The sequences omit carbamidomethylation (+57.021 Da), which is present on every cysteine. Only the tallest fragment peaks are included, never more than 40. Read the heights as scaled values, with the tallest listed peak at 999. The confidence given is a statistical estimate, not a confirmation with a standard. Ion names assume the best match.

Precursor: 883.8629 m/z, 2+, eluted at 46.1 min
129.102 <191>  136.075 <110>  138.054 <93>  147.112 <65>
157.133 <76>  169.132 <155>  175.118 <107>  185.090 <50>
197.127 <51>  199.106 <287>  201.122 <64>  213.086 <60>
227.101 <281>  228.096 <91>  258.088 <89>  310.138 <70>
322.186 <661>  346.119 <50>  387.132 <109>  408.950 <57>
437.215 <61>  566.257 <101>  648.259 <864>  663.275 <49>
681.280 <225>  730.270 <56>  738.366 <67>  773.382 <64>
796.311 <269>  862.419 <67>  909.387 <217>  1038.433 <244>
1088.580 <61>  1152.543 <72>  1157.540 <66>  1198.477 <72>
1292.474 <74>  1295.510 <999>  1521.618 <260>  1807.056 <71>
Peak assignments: y1 = 175.118, internal-TP = 199.106, internal-PE = 227.101, b2-H2O = 228.096, internal-PC = 258.088, y2 = 322.186, internal-EPC = 387.132, y3 = 437.215, y4 = 566.257, y10^2+ = 648.259, y5-H2O = 663.275, y5 = 681.280, internal-PCELDD = 730.270, y6 = 796.311, y7 = 909.387, y8 = 1038.433, y9 = 1198.477, y10 = 1295.510, y12 = 1521.618
Interpretation: [+43.0058]-TTPEPCELDDEDFR
Match confidence: 0.99
PTMs: carbamylation on the N-terminus
Calculated mass: 1765.7101 Da
Precursor mass error: +0.6 ppm
Backbone bonds with an ion: 11 of 13
Species: Homo sapiens

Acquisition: The sample originates from Homo sapiens. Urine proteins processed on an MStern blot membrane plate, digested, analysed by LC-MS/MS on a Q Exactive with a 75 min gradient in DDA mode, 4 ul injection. The sample: material: urine; method: MStern blot, Q Exactive, 75 min gradient, DDA. For these spectra the fragmentation method was HCD.